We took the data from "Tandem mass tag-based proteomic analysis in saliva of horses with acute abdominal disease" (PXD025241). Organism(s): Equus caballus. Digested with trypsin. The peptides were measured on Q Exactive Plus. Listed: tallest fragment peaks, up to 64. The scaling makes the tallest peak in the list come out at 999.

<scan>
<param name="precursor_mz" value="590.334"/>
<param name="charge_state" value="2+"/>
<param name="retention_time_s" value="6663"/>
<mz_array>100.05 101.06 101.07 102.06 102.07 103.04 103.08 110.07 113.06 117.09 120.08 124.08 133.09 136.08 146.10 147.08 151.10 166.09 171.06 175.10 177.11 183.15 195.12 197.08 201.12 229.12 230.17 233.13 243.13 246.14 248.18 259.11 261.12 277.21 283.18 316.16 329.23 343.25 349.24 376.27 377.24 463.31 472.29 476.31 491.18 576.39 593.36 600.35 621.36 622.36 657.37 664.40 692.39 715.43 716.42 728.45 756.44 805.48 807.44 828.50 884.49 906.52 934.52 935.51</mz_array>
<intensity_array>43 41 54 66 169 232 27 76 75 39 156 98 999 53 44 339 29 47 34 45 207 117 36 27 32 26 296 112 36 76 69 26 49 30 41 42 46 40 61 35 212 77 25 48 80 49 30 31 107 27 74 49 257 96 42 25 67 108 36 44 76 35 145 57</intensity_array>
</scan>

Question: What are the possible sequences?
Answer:
#1 (+229.16)-FPFALEVQ [near certain, 99%]

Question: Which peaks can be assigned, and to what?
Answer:
mz,ion
101.07,immonium Q
102.06,immonium E
120.08,immonium F
147.08,y1
229.12,y2-NH3
230.17,tag ion
246.14,y2
316.16,int. PFA
349.24,a1
377.24,b1
593.36,a3
621.36,b3
664.40,a4
692.39,b4
805.48,b5
906.52,a6
934.52,b6

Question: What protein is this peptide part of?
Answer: Alpha-2-macroglobulin (A2M, Q7SIH1, Bos taurus), residues 1376 to 1383; number of other genes with the same peptide: 1.

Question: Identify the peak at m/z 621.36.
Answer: The peak at m/z 621.36 is assigned to b3, which represents the first 3 residues (FPF), charge 1+.

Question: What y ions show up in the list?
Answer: y1 and y2.